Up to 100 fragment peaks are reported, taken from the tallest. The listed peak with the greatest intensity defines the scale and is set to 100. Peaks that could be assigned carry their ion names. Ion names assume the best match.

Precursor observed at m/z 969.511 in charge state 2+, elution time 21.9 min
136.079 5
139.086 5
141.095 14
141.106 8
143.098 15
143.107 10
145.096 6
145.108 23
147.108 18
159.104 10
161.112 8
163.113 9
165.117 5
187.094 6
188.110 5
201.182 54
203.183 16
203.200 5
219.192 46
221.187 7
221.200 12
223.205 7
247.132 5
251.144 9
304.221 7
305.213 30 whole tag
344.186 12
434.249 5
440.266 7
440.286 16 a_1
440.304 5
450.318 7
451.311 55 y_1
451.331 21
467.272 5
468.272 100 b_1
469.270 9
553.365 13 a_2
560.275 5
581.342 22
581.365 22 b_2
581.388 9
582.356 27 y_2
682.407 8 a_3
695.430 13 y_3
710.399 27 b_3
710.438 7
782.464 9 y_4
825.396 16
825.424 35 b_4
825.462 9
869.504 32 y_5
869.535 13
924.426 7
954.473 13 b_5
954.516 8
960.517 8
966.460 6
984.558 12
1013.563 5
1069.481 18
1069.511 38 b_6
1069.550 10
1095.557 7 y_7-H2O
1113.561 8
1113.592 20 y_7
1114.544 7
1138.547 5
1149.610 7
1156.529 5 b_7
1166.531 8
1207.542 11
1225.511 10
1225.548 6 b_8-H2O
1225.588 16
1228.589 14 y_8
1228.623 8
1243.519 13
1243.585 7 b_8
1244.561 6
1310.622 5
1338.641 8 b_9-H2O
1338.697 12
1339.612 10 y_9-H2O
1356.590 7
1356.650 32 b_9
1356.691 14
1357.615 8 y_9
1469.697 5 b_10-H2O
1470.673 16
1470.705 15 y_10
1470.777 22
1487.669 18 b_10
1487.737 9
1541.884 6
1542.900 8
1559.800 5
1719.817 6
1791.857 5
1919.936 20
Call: [+304.2054]-YLEDEDSSLMK[+304.2054] 0.99
Molecular formula: C70[13C]14H136N18[15N]2O29S
Calculated mass: 1936.9913 Da
Intensity explained: 43%
Source protein: Uncharacterized protein (Ahy_A06g026658, A0A444YHD0)
Location: 10-20
Protein's organism: Arachis hypogaea
Order taken from the database: none

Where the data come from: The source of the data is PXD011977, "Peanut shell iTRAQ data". Taxonomy: Arachis hypogaea. The sample: run type: fraction series; material: shell; extract: high-pH reversed-phase peptide fraction; itraq channels: mixed treatment conditions. Digestion enzyme: trypsin. Data were collected on TripleTOF 5600.